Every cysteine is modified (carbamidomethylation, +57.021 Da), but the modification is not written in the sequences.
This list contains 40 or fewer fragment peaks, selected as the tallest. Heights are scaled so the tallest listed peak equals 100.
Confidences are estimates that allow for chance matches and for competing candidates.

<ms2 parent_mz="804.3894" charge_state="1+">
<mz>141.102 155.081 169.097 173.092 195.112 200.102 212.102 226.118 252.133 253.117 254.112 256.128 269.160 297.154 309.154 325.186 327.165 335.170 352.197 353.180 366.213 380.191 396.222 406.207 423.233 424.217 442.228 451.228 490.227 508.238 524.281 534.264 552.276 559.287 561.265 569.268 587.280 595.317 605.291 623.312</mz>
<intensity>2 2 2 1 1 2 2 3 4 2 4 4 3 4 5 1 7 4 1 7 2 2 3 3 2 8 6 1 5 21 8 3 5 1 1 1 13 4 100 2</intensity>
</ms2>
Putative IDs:
1. AGAPPGTAY - very strong, 99%
Modified residues: none
Theoretical neutral mass: 803.3814 Da
Precursor mass error: +0.9 ppm
Share of listed intensity explained: 86%
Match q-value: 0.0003
Protein match: 2-oxoglutarate dehydrogenase complex component E1 (OGDH, Q02218)
Protein positions: 85-93
Residues whose order the peaks leave open: A1-A3, P5-G6
Labelled peaks:
605.291 y6
508.238 y5
587.280 y6-H2O
424.217 internal PPGTA
524.281 a7
353.180 internal PPGT
327.165 internal PGTA
490.227 y5-H2O
552.276 b7
595.317 a8
252.133 internal PPG
256.128 internal PGT
297.154 b4
226.118 internal GAP
269.160 a4
534.264 b7-H2O
423.233 a6
200.102 b3
623.312 b8
155.081 internal PG
169.097 internal AP
141.102 internal AP-CO
253.117 y2
451.228 b6
195.112 internal PP
173.092 internal TA

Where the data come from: The workflow contained no protease digestion step. Mass spectrometer used: Orbitrap Fusion Lumos.